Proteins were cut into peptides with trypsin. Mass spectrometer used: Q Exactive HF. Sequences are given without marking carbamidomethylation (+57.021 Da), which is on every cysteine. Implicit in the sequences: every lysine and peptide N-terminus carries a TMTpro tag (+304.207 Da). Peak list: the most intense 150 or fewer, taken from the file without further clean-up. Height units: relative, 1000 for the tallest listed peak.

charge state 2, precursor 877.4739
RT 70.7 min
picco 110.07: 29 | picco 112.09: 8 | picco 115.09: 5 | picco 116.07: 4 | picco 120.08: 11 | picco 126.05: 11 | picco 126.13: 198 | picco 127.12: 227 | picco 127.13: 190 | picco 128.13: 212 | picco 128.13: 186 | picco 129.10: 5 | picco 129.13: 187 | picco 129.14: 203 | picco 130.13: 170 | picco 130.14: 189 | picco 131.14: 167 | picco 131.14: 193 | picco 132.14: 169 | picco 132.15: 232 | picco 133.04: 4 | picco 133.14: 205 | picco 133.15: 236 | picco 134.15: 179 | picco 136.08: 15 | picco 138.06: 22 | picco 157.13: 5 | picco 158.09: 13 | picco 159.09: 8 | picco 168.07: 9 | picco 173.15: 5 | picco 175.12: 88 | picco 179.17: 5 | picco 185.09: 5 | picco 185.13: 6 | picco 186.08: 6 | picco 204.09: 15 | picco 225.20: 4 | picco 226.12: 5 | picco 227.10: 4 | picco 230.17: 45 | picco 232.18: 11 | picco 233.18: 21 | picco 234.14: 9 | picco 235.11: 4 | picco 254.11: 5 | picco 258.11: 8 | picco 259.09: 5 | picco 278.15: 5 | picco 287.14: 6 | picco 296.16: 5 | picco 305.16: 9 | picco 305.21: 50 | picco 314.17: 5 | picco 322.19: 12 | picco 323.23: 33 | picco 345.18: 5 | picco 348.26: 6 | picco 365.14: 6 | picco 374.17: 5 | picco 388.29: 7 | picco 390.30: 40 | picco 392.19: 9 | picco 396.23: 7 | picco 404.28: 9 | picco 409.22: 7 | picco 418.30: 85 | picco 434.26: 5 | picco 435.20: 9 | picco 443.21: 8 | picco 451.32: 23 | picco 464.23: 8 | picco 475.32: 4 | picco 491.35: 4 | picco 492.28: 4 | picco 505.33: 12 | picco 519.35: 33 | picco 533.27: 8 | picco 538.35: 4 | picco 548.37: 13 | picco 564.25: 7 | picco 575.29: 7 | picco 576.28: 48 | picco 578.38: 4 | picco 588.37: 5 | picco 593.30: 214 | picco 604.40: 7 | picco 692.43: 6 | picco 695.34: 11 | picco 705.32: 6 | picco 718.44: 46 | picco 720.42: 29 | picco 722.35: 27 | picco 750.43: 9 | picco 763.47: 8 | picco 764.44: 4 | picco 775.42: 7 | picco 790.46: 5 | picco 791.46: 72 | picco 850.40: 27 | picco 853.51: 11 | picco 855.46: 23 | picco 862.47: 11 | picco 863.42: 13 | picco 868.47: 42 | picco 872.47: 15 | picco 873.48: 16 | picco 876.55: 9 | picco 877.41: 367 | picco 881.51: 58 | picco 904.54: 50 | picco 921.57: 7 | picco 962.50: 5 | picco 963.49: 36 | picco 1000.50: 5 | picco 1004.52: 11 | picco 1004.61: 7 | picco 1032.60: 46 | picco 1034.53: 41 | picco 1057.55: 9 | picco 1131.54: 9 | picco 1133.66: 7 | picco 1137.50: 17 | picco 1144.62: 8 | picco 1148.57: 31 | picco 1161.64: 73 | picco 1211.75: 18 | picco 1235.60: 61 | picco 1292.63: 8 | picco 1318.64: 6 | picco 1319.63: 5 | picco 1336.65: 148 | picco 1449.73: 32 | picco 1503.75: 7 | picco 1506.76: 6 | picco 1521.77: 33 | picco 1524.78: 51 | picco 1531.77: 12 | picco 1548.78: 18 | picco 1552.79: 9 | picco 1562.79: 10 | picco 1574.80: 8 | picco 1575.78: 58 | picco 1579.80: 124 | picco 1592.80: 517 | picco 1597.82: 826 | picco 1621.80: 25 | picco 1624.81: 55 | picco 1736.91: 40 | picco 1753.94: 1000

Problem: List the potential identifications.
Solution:
- LTSNALQEPSSFR (prob. 0.99)

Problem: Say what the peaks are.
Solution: 1753.94 (parent); 133.15 (tag reporter); 132.15 (tag reporter); 127.12 (tag reporter); 593.30 (y5); 128.13 (tag reporter); 133.14 (tag reporter); 129.14 (tag reporter); 126.13 (tag reporter); 131.14 (tag reporter); 127.13 (tag reporter); 130.14 (tag reporter); 129.13 (tag reporter); 128.13 (tag reporter); 134.15 (tag reporter); 130.13 (tag reporter); 132.14 (tag reporter); 131.14 (tag reporter); 1336.65 (y12); 175.12 (y1); 418.30 (b1); 1161.64 (b8); 791.46 (b5); 1235.60 (y11); 305.21 (whole tag); 904.54 (b6); 576.28 (y5-NH3); 1032.60 (b7); 868.47 (parent-H2O++); 1034.53 (y9); 390.30 (a1); 963.49 (y8); 519.35 (b2); 1148.57 (y10); 720.42 (b4); 850.40 (y7); 722.35 (y6); 158.09 (y1-NH3); 322.19 (y2); 120.08 (immonium F); 1562.79 (b12-NH3); 305.16 (y2-NH3); 876.55 (a6); 392.19 (y3-NH3); 1131.54 (y10-NH3); 763.47 (a5); 112.09 (immonium R-NH3); 1144.62 (b8-NH3); 409.22 (y3); 1004.61 (a7); 575.29 (y5-H2O); 1133.66 (a8); 1318.64 (y12-H2O); 705.32 (y6-NH3); 692.43 (a4); 374.17 (internal-TSNA); 1319.63 (y12-NH3); 588.37 (b3-H2O); 491.35 (a2); 578.38 (a3)

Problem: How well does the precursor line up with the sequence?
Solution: Compared with the calculated m/z (877.4738), the error amounts to +0.1 ppm.

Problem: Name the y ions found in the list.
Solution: y1, y2, y3, y5, y6, y7, y8, y9, y10, y11 and y12.